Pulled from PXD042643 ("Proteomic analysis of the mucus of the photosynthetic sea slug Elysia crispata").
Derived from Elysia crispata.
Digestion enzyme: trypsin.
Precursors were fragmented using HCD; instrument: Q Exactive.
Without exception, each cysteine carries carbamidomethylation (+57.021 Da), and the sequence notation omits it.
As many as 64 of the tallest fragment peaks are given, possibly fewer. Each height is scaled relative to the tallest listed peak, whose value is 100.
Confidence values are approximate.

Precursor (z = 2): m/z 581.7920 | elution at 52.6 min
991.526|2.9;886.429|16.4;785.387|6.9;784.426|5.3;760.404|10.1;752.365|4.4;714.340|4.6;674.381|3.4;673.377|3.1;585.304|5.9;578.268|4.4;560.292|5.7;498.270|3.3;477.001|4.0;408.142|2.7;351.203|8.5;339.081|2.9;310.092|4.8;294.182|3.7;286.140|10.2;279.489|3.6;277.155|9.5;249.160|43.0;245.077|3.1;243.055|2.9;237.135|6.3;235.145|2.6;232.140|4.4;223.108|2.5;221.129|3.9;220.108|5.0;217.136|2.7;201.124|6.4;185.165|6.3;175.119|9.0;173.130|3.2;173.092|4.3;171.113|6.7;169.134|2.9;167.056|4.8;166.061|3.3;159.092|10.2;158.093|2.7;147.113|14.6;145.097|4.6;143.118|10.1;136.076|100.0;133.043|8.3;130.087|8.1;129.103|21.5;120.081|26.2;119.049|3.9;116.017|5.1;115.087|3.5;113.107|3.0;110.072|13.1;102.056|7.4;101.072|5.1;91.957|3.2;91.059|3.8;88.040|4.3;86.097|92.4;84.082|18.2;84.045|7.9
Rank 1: YLTAESFGFK
Confidence in the match: almost certain, 99%
Molecular formula: C56H79N11O16
Theoretical neutral mass: 1161.5706 Da
Mass error: -1.0 ppm
Bond coverage: 8 of 9
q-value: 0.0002
From protein: Fascin-like domain-containing protein (RRG08_011214, A0AAE0XQV2)
Location: 78-87
Order taken from the database: Y1-L2
Marked peaks: y1 (147.11), y2 (294.18), y3 (351.20), y4 (498.27), y5 (585.30), y6 (714.34), y7 (785.39), y8 (886.43), b2 (277.16), y1-H2O (129.10), y1-NH3 (130.09), a2 (249.16), internal-TA-CO (145.10), internal-TA (173.09), imm. E-H2O (84.05), imm. K-NH3 (84.08), imm. L/I (86.10), imm. E (102.06), imm. F (120.08), imm. Y (136.08)